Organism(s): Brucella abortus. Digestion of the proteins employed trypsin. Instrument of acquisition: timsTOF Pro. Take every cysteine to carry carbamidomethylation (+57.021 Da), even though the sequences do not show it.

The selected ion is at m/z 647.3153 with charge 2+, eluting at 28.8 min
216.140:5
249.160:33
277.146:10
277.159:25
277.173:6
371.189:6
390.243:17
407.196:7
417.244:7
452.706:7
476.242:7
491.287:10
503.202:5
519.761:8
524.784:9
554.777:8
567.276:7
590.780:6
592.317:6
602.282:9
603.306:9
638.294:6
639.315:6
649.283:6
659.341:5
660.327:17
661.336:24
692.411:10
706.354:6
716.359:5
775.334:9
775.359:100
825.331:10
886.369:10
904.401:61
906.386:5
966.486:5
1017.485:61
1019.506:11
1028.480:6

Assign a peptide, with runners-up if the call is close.
- LYIEDGADIER	0.90

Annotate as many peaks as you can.
775.359  y(7)
1017.485  y(9)
904.401  y(8)
249.160  a(2)
277.159  b(2)
390.243  b(3)
660.327  y(6)
603.306  y(5)
452.706  y(8)++
417.244  y(3)
590.780  y(10)++